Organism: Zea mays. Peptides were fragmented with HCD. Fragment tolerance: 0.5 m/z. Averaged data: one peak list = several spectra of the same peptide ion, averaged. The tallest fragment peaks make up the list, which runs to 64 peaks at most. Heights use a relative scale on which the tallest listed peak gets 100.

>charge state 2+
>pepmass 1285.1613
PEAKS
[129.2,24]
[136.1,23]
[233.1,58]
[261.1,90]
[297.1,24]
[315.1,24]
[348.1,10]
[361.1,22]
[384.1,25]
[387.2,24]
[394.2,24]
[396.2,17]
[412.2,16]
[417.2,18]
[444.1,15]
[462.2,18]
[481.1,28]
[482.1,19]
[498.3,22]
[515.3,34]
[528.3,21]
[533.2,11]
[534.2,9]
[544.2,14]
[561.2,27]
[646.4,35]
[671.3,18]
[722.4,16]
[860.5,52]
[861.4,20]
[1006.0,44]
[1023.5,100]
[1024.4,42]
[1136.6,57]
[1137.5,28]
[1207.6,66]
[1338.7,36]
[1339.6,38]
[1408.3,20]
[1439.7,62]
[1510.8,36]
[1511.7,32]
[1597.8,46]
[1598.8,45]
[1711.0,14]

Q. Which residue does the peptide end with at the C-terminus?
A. It is arginine (R).

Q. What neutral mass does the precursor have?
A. 2568.308 Da, from (m/z − 1.00728) × 2.

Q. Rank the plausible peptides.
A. LFVNSPGGSLSATMAIYDVMQLVR
ID confidence: firm, 99%

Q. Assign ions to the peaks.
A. y3 = 387.2, y4 = 515.3, y5 = 646.4, y7 = 860.5, y8 = 1023.5, y9 = 1136.6, y10 = 1207.6, y11 = 1338.7, y12 = 1439.7, y13 = 1510.8, y14 = 1597.8, y15 = 1711.0, b2 = 261.1, b5 = 561.2, y4-NH3 = 498.3, b5-NH3 = 544.2, a2 = 233.1, a5 = 533.2, imm. Y = 136.1, y7 iso1 = 861.4, y8 iso1 = 1024.4, y9 iso1 = 1137.5, y11 iso1 = 1339.6, y13 iso1 = 1511.7, y14 iso1 = 1598.8

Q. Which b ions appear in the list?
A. b2 and b5.

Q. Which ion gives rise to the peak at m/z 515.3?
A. That's y4 at m/z 515.3, in other words the last 4 residues (QLVR), charge 1+.

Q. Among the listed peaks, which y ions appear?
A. y3, y4, y5, y7, y8, y9, y10, y11, y12, y13, y14 and y15.

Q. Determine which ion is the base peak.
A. The peak at m/z 1023.5 is assigned to y8, which represents the last 8 residues (YDVMQLVR), charge 1+.